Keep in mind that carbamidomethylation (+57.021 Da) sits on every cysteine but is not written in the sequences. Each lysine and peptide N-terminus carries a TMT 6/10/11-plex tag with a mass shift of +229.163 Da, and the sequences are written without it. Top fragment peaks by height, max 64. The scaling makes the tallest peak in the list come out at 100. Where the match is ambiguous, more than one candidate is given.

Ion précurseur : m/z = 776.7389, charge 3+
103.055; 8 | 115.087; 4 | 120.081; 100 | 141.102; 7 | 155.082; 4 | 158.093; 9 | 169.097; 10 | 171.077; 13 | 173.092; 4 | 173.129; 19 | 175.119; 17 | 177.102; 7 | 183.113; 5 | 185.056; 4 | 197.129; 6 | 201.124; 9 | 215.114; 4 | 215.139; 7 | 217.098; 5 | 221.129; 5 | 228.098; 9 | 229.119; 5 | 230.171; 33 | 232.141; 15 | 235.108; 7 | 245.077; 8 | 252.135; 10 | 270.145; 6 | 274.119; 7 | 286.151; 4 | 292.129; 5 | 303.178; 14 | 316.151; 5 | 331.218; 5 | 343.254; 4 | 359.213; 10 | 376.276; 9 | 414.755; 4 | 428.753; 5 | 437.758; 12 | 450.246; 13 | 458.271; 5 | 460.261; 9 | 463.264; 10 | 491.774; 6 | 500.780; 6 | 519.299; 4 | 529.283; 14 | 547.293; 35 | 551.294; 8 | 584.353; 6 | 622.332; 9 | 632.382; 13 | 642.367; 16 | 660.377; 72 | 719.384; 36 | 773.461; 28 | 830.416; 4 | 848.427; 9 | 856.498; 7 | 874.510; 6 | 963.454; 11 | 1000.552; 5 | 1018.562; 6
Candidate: ETSLLTSGFSLDEPATFAGR
Confidence: 99%
Other possibilities: none found
PTMs: only the fixed ones
Chemical formula: C100[13C]4H163N24[15N]O35
Theoretical neutral mass: 2327.1848 Da
Error: +4.3 ppm
Explained intensity: 85%
Cleavage: one end was not made by the enzyme
Fragment annotation: 120.081 imm(F); 141.102 internal-PA-CO; 155.082 internal-AT-H2O; 158.093 y1-NH3; 169.097 internal-PA; 173.092 internal-AT; 173.129 internal-SL-CO; 175.119 y1; 183.113 internal-SL-H2O; 197.129 internal-LT-H2O; 201.124 internal-SL; 215.114 y2-NH3; 215.139 internal-LT; 217.098 internal-FS-H2O; 229.119 internal-LD; 230.171 cleaved tag; 232.141 y2; 235.108 internal-FS; 245.077 internal-DE; 252.135 internal-PAT-H2O; 270.145 internal-PAT; 274.119 internal-SGF-H2O; 286.151 y3-NH3; 292.129 internal-SGF; 303.178 y3; 316.151 internal-SLD; 331.218 a1; 359.213 b1; 450.246 y4; 460.261 b2; 519.299 a3; 529.283 b3-H2O; 547.293 b3; 551.294 y5; 622.332 y6; 632.382 a4; 642.367 b4-H2O; 660.377 b4; 719.384 y7; 773.461 b5; 830.416 y8-H2O; 848.427 y8; 856.498 b6-H2O; 874.510 b6; 963.454 y9; 1000.552 b8-H2O; 1018.562 b8

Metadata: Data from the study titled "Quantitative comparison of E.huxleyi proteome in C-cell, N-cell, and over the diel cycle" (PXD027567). Sample organism: Emiliania huxleyi. Digestion was done with trypsin. Tandem mass spectra were obtained on Q Exactive HF by means of HCD fragmentation.